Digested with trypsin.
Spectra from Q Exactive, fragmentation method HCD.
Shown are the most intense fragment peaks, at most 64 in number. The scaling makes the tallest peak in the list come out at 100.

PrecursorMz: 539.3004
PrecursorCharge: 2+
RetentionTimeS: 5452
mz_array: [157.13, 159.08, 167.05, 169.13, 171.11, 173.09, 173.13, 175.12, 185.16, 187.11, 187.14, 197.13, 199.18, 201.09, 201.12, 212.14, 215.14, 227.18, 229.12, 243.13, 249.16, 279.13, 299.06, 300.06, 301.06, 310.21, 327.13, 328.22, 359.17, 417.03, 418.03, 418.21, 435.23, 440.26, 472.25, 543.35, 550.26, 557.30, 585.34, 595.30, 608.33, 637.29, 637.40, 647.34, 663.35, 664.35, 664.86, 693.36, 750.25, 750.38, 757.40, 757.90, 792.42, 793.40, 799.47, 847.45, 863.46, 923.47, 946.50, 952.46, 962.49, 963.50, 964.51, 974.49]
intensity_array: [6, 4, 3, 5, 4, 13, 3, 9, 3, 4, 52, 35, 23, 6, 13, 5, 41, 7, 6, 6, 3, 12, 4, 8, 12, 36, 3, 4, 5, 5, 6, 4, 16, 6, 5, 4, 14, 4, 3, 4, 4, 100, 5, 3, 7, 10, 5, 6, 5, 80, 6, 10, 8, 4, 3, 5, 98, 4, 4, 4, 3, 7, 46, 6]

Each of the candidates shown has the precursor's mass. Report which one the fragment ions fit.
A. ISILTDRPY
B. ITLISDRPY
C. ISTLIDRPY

It's B: ITLISDRPY. Tally of matched b and y ions: 6 for A, 10 for B and 7 for C.

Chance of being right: 0.99
Assigned peaks:
279.13 → y2
435.23 → y3
550.26 → y4
637.29 → y5
750.38 → y6
863.46 → y7
964.51 → y8
215.14 → b2
328.22 → b3
799.47 → b7
418.21 → y3-NH3
946.50 → y8-H2O
197.13 → b2-H2O
310.21 → b3-H2O
187.14 → a2
173.13 → int IS-CO
199.18 → int LI-CO
201.12 → int IS
227.18 → int LI
359.17 → int SDR
472.25 → int ISDR